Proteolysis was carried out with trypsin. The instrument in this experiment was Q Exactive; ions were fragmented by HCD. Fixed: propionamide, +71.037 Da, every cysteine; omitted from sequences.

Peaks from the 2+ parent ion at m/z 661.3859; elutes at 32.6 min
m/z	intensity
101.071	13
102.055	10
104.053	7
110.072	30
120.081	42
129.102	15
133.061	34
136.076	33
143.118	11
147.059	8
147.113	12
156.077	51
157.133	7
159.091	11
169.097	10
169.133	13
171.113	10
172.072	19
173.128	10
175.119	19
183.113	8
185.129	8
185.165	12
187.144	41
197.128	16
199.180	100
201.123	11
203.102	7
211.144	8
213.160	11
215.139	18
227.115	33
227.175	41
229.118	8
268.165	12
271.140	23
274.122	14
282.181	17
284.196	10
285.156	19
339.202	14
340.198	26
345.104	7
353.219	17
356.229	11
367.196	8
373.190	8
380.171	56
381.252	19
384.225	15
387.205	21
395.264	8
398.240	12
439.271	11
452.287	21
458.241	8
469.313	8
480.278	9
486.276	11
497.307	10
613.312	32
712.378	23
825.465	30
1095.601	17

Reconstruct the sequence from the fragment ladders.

Precursor m/z 661.3859, charge 2+, neutral mass 1320.757 Da.

y series, reading in from the C-terminus, initial value water plus a proton (19.018):
y1 156.077: +137.059 = H
y2 227.115: +71.038 = A
y3 340.198: +113.083 = L/I
y4 439.271: +99.073 = V
y5 613.312: +174.041 = C(+71.04)
y6 712.378: +99.066 = V
y7 825.465: +113.087 = L/I
y ion 1095.601: +270.136 = a gap that could be N + R
How far from the last y ion to MH+? 226.16 = tentatively L/I + L/I

With a proton (1.007) as the starting point, the b ladder from the N-terminus reads:
b2 227.175: +226.168 = tentatively L/I + L/I
b3 284.196: +57.021 = G
b4 398.240: +114.044 = N
b5 497.307: +99.067 = V

From these steps alone: [gap 226.168]GNVLVCVLAH. I and L are not distinguished.

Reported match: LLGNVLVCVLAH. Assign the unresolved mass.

The gap of 226.168 is LL, calculated 226.168.
The whole peptide comes to 1320.759 Da, against 1320.757 measured.

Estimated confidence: 99%
What each peak is: 110.07: imm(H), 156.08: y1, 199.18: a2, 227.12: y2, 227.18: b2, 271.14: int. GNV, 284.20: b3, 285.16: int. LGN, 340.20: y3, 373.19: int. VCV, 384.23: int. LGNV, 387.21: int. LVC, 398.24: b4, 439.27: y4, 458.24: int. CVLA, 469.31: a5, 480.28: b5-NH3, 486.28: int. VLVC, 497.31: b5, 613.31: y5, 712.38: y6, 825.47: y7, 1095.60: y10